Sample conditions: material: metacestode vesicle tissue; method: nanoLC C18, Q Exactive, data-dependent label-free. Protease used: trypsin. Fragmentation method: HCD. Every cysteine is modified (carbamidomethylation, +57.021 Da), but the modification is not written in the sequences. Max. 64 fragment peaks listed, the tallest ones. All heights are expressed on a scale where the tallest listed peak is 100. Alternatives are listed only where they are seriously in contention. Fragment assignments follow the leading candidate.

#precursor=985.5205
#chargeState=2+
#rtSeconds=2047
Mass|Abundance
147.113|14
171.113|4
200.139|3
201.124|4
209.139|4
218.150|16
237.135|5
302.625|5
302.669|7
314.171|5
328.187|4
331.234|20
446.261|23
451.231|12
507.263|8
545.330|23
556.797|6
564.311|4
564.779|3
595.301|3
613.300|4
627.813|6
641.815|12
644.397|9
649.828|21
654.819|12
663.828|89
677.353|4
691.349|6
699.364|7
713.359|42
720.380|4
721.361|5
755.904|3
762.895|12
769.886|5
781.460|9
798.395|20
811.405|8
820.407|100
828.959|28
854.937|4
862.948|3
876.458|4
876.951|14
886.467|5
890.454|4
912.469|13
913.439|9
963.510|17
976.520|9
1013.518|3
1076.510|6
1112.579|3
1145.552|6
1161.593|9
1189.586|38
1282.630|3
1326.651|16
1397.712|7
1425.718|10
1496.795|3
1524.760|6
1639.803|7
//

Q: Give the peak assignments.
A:
- b15^2, 820.407
- b12^2, 663.828
- b13^2, 713.359
- b11, 1189.586
- y15^2, 828.959
- y5, 545.330
- y4, 446.261
- y3, 331.234
- y2, 218.150
- b12, 1326.651
- y1, 147.113
- b16^2, 876.951
- b17^2, 912.469
- b14^2, 762.895
- b12-H2O^2, 654.819
- internal HVVD, 451.231
- b13, 1425.718
- a11, 1161.593
- y6, 644.397
- y7, 781.460
- b9, 913.439
- prec-H2O^2, 976.520
- b15-H2O^2, 811.405
- a13, 1397.712
- b15, 1639.803
- b10, 1076.510
- internal HV, 237.135
- y16^2, 886.467
- internal VVD, 314.171
- y2-NH3, 201.124
- internal VDL, 328.187
- a2, 171.113
- internal HV-CO, 209.139
- b11^2, 595.301
- y2-H2O, 200.139

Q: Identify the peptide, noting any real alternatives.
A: TPDGTGIRDYIHVVDLAK [firm, 99%]

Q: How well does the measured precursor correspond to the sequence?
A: With a calculated m/z of 985.5207, the error comes to -0.2 ppm.

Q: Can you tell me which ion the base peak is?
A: The signal at m/z 820.407 corresponds to b15^2, namely the first 15 residues (TPDGTGIRDYIHVVD), charge 2+.

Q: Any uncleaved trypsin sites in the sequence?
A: 1 left uncut: after R8.